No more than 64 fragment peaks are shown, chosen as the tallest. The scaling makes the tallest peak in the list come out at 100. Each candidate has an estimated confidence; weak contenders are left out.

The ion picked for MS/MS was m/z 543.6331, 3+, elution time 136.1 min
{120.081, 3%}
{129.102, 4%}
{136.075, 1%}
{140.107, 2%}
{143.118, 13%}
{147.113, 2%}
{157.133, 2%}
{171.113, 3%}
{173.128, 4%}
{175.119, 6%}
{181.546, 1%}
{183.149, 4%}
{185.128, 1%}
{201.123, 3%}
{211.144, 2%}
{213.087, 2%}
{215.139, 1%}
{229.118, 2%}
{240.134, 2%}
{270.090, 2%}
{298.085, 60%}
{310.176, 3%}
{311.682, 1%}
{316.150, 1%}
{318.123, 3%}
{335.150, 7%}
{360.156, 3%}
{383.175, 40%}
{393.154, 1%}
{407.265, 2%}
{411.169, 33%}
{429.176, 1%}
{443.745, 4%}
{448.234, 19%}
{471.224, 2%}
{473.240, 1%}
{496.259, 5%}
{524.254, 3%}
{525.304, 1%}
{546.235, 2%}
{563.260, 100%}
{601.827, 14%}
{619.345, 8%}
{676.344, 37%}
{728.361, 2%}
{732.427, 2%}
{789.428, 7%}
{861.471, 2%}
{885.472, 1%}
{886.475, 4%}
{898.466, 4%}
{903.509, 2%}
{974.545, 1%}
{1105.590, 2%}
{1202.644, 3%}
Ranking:
- IEK[Propionyl]PPFELPDFIK	90%
Modifications: propionylation on K3
Elemental formula: C80H121N15O21
Mass error: -5.3 ppm
Backbone bonds with an ion: 7 of 12
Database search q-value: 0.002
Taxon: Homo sapiens
Peptide ends: one end was not made by the enzyme
Residues whose order the peaks leave open: I1-K3, P5-F6, P9-D10, F11-I12
Assignments: [(147.113, "y1"), (407.265, "y3"), (619.345, "y5"), (310.176, "y5^2+"), (732.427, "y6"), (861.471, "y7"), (1105.590, "y9"), (1202.644, "y10"), (601.827, "y10^2+"), (129.102, "y1-H2O"), (496.259, "y8-NH3^2+"), (676.344, "b11-H2O^2+"), (215.139, "a2"), (120.081, "F immonium")]

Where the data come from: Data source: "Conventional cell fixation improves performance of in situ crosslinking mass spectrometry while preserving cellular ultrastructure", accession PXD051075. The study's record names Escherichia coli and Homo sapiens. The digesting enzyme was trypsin. The measurements used Orbitrap Eclipse as the mass spectrometer and HCD for fragmentation.